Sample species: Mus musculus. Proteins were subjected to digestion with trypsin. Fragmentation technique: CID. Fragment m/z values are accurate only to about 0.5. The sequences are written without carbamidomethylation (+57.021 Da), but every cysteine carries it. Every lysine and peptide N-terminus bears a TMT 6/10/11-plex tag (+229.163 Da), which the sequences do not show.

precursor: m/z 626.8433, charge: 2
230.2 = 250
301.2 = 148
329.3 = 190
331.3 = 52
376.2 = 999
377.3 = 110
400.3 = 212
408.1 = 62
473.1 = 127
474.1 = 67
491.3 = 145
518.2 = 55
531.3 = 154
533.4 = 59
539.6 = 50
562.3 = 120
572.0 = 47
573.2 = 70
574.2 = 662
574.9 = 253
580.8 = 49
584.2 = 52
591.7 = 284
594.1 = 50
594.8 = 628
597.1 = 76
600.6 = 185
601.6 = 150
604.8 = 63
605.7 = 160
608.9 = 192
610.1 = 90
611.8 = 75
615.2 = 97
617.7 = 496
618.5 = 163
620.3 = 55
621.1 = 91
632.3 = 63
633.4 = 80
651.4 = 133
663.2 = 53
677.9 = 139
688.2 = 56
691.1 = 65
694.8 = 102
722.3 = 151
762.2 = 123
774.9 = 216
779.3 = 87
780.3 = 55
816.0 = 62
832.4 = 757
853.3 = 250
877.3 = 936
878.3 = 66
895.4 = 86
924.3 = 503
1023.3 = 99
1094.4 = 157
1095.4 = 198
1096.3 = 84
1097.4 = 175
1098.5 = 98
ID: VAMCADK [99%]
Mods: only the fixed ones
Matched intensity: 40%
Bonds covered: 6 of 6
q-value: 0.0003
Measured neutral mass: 1251.672 Da
Order taken from the database: none
Labelled peaks:
301.2 → a(1)
329.3 → b(1)
376.2 → y(1)
377.3 → y(1)+i
400.3 → b(2)
491.3 → y(2)
531.3 → b(3)
562.3 → y(3)
617.7 → precursor-H2O^2
691.1 → b(4)
722.3 → y(4)
762.2 → b(5)
853.3 → y(5)
877.3 → b(6)
878.3 → b(6)+i
924.3 → y(6)